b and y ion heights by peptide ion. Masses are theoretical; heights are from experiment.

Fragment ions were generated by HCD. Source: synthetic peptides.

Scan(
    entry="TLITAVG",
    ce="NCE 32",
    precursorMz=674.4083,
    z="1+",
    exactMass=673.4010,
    peak_list=[(175.108,2600,"y2"),(215.139,10000,"b2"),(246.145,500,"y3"),(328.223,2600,"b3"),(347.193,600,"y4"),(429.271,1801,"b4"),(460.277,200,"y5"),(500.308,1899,"b5"),(599.376,600,"b6")]
)

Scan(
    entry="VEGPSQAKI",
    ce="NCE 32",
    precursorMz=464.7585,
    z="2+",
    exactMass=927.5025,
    peak_list=[(132.102,700,"y1"),(229.118,4099,"b2"),(260.197,1500,"y2"),(286.140,500,"b3"),(322.192,900,"y6 2+"),(331.234,1100,"y3"),(350.703,500,"y7 2+"),(415.224,200,"y8 2+"),(459.293,500,"y4"),(546.325,1000,"y5"),(643.377,1300,"y6"),(700.399,10000,"y7"),(829.441,2900,"y8")]
)

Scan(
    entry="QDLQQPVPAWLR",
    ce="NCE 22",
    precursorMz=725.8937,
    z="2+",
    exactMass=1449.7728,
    peak_list=[(175.119,300,"y1"),(244.093,800,"b2"),(288.203,500,"y2"),(357.177,1400,"b3"),(474.282,500,"y3"),(485.235,1700,"b4"),(547.809,200,"y9 2+"),(613.294,2700,"b5"),(642.372,4600,"y5"),(741.441,100,"y6"),(809.415,1300,"b7"),(838.493,10000,"y7"),(966.552,3101,"y8"),(1276.668,200,"b11")]
)

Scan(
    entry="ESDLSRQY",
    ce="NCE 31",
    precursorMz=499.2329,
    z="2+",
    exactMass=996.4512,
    peak_list=[(182.081,3701,"y1"),(217.082,700,"b2"),(310.140,400,"y2"),(332.109,600,"b3"),(333.682,400,"y5 2+"),(391.196,300,"y6 2+"),(466.241,1899,"y3"),(553.273,10000,"y4"),(666.357,2800,"y5"),(688.326,400,"b6"),(781.384,3000,"y6"),(816.385,400,"b7"),(868.416,1000,"y7")]
)